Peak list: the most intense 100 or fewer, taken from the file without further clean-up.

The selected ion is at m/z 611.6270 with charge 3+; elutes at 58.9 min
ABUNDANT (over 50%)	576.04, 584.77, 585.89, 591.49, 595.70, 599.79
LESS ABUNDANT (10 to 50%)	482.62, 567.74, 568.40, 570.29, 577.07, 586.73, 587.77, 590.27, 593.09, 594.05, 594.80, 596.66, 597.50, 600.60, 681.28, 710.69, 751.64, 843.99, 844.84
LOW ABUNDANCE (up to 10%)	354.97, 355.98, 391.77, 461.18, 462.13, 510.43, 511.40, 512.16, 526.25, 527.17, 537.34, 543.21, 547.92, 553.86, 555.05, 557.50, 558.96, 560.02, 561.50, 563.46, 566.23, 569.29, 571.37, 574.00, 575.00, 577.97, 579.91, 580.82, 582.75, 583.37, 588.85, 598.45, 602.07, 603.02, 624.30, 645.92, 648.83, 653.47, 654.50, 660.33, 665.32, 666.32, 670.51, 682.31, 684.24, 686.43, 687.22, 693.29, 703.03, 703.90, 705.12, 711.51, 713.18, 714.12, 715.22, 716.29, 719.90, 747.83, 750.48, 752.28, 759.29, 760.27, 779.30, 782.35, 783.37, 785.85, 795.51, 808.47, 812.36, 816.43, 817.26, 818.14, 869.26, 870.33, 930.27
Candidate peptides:
* [+57.0215]-VC[+57.0215]LIGC[+57.0215]GFSTGYGSAVK | long shot, 35%
* other | likely, 65%
Explained peaks:
843.99 b16(2+)
681.28 y7
567.74 b10-H2O(2+)
482.62 b8(2+)
817.26 b7
624.30 y6
782.35 y8
682.31 y7 iso1
760.27 b6
461.18 y5
818.14 b7 iso1
543.21 b4

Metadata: Sample details: material: liver. The protein sample was treated with trypsin for digestion. Method used for fragmentation: CID. Expect fragment mass errors of up to 0.5 m/z.